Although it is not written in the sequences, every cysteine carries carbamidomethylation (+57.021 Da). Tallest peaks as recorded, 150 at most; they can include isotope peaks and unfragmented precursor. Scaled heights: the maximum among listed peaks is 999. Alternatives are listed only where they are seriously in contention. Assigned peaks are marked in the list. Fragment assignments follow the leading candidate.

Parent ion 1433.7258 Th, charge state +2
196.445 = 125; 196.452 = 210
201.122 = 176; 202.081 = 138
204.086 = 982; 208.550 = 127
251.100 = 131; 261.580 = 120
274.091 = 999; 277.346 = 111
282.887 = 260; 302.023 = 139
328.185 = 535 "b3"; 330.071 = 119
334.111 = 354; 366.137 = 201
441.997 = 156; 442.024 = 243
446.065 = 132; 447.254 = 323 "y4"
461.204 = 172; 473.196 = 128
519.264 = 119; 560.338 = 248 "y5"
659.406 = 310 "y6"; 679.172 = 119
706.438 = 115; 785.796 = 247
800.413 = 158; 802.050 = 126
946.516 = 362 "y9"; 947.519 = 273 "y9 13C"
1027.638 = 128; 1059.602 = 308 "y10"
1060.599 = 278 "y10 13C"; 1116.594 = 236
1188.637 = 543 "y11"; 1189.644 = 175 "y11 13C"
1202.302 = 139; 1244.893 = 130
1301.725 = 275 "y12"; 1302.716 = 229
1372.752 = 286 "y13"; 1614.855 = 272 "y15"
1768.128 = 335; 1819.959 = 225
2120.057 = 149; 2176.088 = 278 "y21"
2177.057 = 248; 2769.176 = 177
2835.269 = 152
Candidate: LVDISYGGENGFNQAIELSAEVLSNVK
Probability correct: 0.90
Theoretical neutral mass: 2865.4396 Da; Precursor neutral mass: 2865.437 Da

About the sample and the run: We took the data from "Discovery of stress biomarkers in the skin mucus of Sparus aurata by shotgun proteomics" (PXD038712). The analysed material came from Sparus aurata. Sample conditions: material: skin mucus; treatment: hypoxia. Proteolysis: trypsin. Instrument | Q Exactive.